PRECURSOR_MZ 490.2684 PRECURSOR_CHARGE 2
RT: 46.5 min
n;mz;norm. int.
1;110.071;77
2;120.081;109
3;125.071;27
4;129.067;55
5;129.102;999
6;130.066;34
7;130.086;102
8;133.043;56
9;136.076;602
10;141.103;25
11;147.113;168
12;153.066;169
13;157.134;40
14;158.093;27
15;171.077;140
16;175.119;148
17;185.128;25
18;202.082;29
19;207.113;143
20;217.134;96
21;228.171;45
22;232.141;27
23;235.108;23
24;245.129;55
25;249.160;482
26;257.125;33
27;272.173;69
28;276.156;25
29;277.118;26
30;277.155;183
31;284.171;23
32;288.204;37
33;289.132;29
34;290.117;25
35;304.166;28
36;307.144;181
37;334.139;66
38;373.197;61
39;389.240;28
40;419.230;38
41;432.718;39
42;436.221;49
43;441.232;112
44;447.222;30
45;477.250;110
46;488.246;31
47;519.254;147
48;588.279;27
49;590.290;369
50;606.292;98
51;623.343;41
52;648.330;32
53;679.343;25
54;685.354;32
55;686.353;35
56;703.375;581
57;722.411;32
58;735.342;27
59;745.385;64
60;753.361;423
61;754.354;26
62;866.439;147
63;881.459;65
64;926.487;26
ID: LYLASQER
Confidence: probable
Alternative assignments: nothing close
Chemical formula: C43H70N12O14; Precursor mass error: +9.0 ppm; Bond coverage: 6 of 7; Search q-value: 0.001; Precursor neutral mass: 978.522 Da; Order taken from the database: S5-Q6
Assigned peaks:
- imm(Y), 136.08
- y1-NH3+, 158.09
- y1+, 175.12
- a2+, 249.16
- b2+, 277.16
- y2+, 304.17
- y4+, 519.25
- y5+, 590.29
- y6-NH3+, 686.35
- y6+, 703.38
- y7+, 866.44
Likely also present: VKFEGLC[Carbamidomethyl]K/2 at m/z 490.77, with y1+ 147.11, b2+ 228.17, y2+ 307.14, y4+ 477.25, y5+ 606.29, y6+ 753.36, y7+ 881.46

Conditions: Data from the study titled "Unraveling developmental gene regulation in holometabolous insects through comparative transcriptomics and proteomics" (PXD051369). Organism: Bombyx mori. Conditions of this sample: material: whole animal; time: egg, freshly laid (white); stage: egg. Proteins were cut into peptides with trypsin. Peptides were fragmented with HCD and the spectra were recorded on Orbitrap Exploris 480.